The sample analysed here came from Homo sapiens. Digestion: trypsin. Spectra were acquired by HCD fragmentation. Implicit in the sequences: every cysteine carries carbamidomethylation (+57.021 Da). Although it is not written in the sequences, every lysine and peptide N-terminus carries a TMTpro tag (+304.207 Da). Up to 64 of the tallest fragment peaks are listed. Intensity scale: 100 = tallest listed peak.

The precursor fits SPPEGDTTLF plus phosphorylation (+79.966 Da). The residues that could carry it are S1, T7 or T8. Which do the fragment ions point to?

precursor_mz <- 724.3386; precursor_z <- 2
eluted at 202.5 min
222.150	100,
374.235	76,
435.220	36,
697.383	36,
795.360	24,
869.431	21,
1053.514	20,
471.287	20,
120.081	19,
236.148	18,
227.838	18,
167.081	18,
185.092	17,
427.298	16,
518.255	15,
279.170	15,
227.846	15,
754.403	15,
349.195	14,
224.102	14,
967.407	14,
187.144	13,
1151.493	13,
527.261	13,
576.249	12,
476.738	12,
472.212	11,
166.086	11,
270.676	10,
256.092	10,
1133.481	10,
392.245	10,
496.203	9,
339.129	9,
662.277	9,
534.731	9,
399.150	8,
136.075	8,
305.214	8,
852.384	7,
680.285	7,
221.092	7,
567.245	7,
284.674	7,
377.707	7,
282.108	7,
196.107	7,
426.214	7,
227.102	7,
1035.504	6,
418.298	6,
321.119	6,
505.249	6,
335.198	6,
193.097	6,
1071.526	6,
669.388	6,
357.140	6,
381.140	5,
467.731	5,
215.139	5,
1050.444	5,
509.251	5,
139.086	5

The modification sits at S1, so the peptide is S[Phospho]PPEGDTTLF. It is S1, and not T7, that fits b1+ at 472.212, b4+ at 795.360 and b6+ at 967.407. The observation of b1+ at 472.212, b4+ at 795.360 and b6+ at 967.407 is consistent with S1 and inconsistent with T8.

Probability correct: 0.99
Labelled peaks: 697.38 = b4-H3PO4+ | 795.36 = b4+ | 869.43 = b6-H3PO4+ | 471.29 = b2-H3PO4+ | 120.08 = imm F | 279.17 = y2+ | 754.40 = b5-H3PO4+ | 967.41 = b6+ | 1151.49 = b8-H2O+ | 472.21 = b1+ | 166.09 = y1+ | 496.20 = int(PPEGD) | 399.15 = int(PEGD) | 305.21 = cleaved tag | 852.38 = b5+ | 1071.53 = b8-H3PO4+ | 1050.44 = b7-H2O+